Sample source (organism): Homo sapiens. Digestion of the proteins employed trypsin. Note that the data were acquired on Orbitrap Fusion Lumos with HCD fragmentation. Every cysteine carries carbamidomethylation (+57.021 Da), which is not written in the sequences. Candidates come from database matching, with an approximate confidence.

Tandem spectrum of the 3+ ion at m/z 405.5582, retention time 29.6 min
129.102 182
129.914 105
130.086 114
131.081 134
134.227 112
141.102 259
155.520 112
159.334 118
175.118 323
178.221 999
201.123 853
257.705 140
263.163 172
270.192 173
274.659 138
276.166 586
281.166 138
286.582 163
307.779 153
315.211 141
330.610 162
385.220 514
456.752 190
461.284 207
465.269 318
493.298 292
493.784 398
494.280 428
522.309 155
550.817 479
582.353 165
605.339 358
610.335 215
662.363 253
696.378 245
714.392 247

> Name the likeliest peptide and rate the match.
1) DLRPAGSK[GG]TR: 99%

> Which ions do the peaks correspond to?
ion	m/z
a2	201.123
y2	276.166
b3	385.220
y8^2	493.784
y4	605.339
y1	175.118
y5	662.363
b6	610.335

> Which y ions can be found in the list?
y1, y2, y4, y5 and y8.

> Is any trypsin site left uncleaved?
No missed sites.

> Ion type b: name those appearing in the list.
b3 and b6.